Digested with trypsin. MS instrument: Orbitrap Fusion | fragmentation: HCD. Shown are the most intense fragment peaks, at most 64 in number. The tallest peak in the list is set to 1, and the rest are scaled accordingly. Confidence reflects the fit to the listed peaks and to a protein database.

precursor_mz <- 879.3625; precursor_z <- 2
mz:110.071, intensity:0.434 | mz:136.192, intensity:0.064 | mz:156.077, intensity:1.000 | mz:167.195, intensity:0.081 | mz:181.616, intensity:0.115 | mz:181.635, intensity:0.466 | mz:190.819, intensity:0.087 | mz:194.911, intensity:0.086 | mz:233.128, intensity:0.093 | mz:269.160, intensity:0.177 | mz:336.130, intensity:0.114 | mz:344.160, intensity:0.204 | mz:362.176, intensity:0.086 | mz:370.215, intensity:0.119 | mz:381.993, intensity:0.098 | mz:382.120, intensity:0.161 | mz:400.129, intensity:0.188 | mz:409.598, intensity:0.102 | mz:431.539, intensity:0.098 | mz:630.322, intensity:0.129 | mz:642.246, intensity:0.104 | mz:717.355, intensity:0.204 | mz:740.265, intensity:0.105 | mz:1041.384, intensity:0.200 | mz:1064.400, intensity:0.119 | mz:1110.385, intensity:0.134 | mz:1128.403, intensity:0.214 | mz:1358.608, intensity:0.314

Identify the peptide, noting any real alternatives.
M[Oxidation]DHPENWDSPYTLH
Estimated confidence: 0.85
Could also be: MDH[Oxidation]PENWDSPYTLH (0.15)

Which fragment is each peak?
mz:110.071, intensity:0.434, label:immonium H | mz:136.192, intensity:0.064, label:unassigned | mz:156.077, intensity:1.000, label:y1 | mz:167.195, intensity:0.081, label:unassigned | mz:181.616, intensity:0.115, label:unassigned | mz:181.635, intensity:0.466, label:unassigned | mz:190.819, intensity:0.087, label:unassigned | mz:194.911, intensity:0.086, label:unassigned | mz:233.128, intensity:0.093, label:unassigned | mz:269.160, intensity:0.177, label:y2 | mz:336.130, intensity:0.114, label:b3-CH4SO | mz:344.160, intensity:0.204, label:unassigned | mz:362.176, intensity:0.086, label:unassigned | mz:370.215, intensity:0.119, label:unassigned | mz:381.993, intensity:0.098, label:unassigned | mz:382.120, intensity:0.161, label:b3-H2O | mz:400.129, intensity:0.188, label:b3 | mz:409.598, intensity:0.102, label:unassigned | mz:431.539, intensity:0.098, label:unassigned | mz:630.322, intensity:0.129, label:y5 | mz:642.246, intensity:0.104, label:unassigned | mz:717.355, intensity:0.204, label:y6 | mz:740.265, intensity:0.105, label:b6 | mz:1041.384, intensity:0.200, label:unassigned | mz:1064.400, intensity:0.119, label:b9-CH4SO | mz:1110.385, intensity:0.134, label:b9-H2O | mz:1128.403, intensity:0.214, label:b9 | mz:1358.608, intensity:0.314, label:y11

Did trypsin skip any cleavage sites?
Missed cleavages: none.

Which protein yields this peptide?
Geranylgeranyl diphosphate reductase, chloroplastic (CHLP, Q9CA67), residues 173 to 186.

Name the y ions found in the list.
y1, y2, y5, y6 and y11.

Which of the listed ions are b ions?
b3, b6 and b9.